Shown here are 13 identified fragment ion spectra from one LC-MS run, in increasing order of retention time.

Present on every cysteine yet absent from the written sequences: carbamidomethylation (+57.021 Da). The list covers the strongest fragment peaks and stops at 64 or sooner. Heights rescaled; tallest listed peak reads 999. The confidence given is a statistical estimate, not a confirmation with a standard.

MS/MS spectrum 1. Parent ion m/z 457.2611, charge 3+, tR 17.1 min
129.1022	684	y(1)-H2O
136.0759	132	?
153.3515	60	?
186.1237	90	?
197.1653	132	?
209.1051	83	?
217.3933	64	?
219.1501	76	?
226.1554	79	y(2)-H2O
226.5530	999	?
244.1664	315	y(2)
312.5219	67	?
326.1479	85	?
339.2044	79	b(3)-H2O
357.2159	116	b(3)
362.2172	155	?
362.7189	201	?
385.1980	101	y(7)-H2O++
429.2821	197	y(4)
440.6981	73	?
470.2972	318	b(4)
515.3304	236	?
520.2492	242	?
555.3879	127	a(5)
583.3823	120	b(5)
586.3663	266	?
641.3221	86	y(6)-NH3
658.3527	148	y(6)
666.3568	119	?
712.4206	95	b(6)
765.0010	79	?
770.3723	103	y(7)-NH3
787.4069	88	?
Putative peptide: KVEIIENDGKPK (secure, 99%)

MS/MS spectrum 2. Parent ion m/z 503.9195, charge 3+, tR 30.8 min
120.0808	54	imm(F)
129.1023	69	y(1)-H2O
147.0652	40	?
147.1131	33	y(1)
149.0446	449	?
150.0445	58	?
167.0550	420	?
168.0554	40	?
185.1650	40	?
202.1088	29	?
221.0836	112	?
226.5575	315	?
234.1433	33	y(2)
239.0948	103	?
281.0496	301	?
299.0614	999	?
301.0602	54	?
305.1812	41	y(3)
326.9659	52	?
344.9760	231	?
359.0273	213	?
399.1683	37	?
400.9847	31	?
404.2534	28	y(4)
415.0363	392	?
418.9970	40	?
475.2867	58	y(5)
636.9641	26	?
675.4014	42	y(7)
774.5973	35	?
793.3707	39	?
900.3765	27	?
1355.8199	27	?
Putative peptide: EGEFDEKTVAVASK (probable, 90%)

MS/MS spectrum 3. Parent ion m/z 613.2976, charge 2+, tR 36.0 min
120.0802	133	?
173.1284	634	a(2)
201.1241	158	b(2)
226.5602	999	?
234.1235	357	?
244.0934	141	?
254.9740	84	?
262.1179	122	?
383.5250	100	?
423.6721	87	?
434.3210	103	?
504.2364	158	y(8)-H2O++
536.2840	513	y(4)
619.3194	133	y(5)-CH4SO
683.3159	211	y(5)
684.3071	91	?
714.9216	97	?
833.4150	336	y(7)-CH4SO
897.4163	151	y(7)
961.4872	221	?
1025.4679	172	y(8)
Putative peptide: SLQDVM(ox)PTYR (probable, 90%)

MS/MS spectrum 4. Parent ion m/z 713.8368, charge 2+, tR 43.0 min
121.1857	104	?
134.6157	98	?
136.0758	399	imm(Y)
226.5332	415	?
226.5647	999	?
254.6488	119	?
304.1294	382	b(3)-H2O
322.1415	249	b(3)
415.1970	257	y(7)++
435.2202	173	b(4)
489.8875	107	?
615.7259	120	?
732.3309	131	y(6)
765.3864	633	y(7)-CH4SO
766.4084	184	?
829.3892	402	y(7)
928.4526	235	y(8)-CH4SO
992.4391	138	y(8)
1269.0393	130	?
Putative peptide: GTYIYPPEPSM(ox)R (probable, 90%)

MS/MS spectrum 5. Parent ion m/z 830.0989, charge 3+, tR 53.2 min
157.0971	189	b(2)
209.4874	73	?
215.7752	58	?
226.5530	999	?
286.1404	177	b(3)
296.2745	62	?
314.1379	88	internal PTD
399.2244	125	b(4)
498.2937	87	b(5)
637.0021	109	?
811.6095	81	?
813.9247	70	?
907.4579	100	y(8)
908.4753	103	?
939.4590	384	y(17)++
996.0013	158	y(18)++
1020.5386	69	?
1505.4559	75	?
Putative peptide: GVELVIPTDAVCAQKM(ox)EAGVEKK (probable, 90%)

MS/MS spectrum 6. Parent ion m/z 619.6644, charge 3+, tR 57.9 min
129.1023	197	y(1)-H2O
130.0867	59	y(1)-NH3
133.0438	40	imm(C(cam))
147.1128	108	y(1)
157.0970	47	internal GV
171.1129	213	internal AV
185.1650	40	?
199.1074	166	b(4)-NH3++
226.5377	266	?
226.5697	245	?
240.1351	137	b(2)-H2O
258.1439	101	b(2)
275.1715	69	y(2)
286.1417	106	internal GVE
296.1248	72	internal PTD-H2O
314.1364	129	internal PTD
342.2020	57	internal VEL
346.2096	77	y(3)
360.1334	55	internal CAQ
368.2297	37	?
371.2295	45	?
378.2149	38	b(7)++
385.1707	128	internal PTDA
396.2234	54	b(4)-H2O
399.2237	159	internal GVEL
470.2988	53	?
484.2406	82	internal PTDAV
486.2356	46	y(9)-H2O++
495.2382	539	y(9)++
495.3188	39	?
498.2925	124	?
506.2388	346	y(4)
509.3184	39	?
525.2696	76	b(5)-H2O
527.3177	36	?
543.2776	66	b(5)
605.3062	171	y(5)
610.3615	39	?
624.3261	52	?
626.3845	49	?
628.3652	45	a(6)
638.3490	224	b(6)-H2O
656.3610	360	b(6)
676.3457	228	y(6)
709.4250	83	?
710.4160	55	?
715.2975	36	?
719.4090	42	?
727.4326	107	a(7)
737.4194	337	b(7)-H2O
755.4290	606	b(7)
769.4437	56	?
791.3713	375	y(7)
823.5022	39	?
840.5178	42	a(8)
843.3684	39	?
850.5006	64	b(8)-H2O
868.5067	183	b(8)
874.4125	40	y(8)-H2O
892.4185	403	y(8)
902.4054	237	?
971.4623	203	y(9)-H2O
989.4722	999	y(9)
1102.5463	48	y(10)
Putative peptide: EKGVELVIPTDAVCAQK (secure, 99%)

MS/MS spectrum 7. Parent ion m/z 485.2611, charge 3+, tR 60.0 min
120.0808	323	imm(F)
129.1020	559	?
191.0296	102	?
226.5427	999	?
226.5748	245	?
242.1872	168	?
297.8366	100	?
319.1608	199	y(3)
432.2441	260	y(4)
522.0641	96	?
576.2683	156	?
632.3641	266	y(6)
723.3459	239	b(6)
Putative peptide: NGKFEFVTVIKGD (probable, 90%)

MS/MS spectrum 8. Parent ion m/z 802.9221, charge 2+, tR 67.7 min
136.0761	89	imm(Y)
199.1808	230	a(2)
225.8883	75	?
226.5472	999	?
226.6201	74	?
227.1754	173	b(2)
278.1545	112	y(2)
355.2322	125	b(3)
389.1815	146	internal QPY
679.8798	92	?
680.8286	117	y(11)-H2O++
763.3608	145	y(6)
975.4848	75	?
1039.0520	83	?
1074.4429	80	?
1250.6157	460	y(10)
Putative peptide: LLQPYQVNEELMK (probable, 90%)

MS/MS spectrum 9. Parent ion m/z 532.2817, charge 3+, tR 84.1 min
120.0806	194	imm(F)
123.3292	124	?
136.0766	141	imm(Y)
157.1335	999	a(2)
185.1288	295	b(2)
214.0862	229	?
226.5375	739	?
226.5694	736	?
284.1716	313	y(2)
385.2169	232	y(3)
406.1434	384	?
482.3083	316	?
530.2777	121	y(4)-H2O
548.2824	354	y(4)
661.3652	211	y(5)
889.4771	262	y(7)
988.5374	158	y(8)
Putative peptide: ALQFM(ox)VDLIYTHK (secure, 99%)

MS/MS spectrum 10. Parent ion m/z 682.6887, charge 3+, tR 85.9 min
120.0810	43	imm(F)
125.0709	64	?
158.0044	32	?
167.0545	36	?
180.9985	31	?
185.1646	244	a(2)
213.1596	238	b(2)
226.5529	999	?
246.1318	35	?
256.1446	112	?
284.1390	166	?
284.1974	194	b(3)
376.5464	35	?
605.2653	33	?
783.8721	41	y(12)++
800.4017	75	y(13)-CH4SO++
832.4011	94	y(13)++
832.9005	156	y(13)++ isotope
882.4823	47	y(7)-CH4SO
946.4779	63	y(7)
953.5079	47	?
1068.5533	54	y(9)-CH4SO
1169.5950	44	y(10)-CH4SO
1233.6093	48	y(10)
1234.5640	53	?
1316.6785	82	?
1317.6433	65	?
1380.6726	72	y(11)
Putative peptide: IVAVPWFTDAGM(ox)LYYRK (probable, 90%)

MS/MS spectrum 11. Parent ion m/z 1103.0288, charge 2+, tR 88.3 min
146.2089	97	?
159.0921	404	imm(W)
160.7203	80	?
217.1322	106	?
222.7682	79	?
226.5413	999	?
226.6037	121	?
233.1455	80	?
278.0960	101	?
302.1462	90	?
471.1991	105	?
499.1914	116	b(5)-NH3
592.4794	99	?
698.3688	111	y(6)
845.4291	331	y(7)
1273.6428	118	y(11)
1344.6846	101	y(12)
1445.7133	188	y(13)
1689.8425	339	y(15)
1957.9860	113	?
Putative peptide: WSNGAPFTADDVVFTYSTVK (probable, 90%)

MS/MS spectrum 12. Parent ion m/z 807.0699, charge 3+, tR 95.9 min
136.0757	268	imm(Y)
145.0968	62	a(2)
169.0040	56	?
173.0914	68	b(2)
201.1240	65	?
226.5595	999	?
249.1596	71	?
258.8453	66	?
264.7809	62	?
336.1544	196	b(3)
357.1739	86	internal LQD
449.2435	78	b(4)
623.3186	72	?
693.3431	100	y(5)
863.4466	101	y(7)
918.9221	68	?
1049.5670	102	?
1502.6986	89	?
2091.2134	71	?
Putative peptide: TAYILQDISSDYSVGLAHYFR (probable, 90%)

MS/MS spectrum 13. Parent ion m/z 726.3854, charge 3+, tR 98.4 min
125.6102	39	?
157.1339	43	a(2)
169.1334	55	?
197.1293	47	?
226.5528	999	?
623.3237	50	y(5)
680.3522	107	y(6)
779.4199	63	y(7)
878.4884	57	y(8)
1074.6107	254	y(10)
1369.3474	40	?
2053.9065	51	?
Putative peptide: IADYLAENNVPVVVGPFGFR (probable, 90%)

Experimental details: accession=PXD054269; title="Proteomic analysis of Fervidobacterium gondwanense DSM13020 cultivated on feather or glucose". In terms of species, the sample is from Fervidobacterium gondwanense DSM 13020. Sample conditions: strain: DSM 13020; genome: CP126501. The digestion used trypsin. MS/MS acquired on Orbitrap Exploris 480.